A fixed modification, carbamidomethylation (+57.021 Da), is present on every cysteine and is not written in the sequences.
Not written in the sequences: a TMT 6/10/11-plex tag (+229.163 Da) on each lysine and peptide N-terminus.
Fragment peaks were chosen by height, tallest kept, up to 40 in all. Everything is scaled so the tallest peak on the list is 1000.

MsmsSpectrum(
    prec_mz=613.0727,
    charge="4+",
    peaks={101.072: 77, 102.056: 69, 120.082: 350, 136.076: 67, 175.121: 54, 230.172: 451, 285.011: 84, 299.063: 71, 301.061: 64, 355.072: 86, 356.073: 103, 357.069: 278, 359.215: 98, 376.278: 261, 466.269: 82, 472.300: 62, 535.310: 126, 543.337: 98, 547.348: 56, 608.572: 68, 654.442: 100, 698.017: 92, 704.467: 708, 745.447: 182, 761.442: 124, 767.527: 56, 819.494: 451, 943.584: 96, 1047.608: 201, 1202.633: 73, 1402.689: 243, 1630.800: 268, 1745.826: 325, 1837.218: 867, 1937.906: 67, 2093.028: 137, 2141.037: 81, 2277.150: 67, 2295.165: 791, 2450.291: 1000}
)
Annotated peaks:
| m/z | ion |
|---|---|
| 376.278 | y1 +K |
| 704.467 | y4 +ATR |
| 819.494 | y5 +D |
| 1047.608 | y7 +LD |
| 359.215 | b1 +E |
| 472.300 | b2 +L |
| 543.337 | b3 +A |
| 761.442 | b5 +AF |
| 1402.689 | b11 |
| 1630.800 | b13 +LD |
| 1745.826 | b14 +D |
| 608.572 | p-18^4 |
| 101.072 | immonium Q |
| 102.056 | immonium E |
| 120.082 | immonium F |
| 230.172 | tag ion |
Top candidate: ELAAFAQFASDLDDATRK + a sodium ion in place of a proton (+21.982 Da) (site open)
ID confidence: tentative
Other candidates: nothing close

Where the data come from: The sample under study is from Cupriavidus necator H16. Conditions of this sample: strain: H16; material: cells. Proteins were digested with trypsin. Note that the instrument was Q Exactive. These are deconvoluted peaks, so an ion of higher charge, the precursor included, can appear at its 1+ m/z.